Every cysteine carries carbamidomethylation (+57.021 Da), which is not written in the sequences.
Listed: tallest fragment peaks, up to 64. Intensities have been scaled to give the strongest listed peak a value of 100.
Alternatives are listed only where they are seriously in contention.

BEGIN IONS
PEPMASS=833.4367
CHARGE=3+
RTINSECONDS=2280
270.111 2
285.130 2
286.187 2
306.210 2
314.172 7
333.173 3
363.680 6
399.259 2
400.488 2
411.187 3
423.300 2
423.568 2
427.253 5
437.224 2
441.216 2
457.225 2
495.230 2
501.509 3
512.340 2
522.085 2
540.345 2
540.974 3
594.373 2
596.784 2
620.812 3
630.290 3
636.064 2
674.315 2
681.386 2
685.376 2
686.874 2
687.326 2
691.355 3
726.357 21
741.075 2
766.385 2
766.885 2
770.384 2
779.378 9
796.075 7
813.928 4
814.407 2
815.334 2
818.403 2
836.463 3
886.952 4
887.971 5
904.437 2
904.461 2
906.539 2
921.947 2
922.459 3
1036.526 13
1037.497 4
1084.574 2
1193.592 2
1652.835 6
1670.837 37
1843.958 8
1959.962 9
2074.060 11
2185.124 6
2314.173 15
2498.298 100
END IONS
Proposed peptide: LAEIIDAFEAGKGDTIKPGPQDGR - 90%
Elemental formula: C109H176N30O37 | Theoretical neutral mass: 2497.2813 Da | Explained intensity: 55% | Bonds covered: 9 of 23 | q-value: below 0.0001 | Observed mass: 2497.288 Da | Order not shown by the fragments: L1-A2, F8-K12, G13-T15, I16-K17, P18-R24
Fragment ions: 314.172 [b3]; 363.680 [y7^2+]; 399.259 [a4]; 427.253 [b4]; 540.345 [b5]; 620.812 [y12^2+]; 726.357 [y7]; 766.385 [b15^2+]; 766.885 [b15^2+ iso1]; 813.928 [b16-18^2+]; 814.407 [b16-17^2+]; 886.952 [y17^2+]; 922.459 [y18^2+]; 1036.526 [y20^2+]; 1843.958 [y18]; 2185.124 [y21]; 2314.173 [y22]; 2498.298 [p]

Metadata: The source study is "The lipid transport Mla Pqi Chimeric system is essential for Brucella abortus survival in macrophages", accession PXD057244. The sample originates from Brucella abortus. Recorded for this sample: material: cell lysate; extract: Strep-tag affinity pull-down of MpcA (MagStrep XT beads). Enzyme: trypsin. Acquired on timsTOF Pro.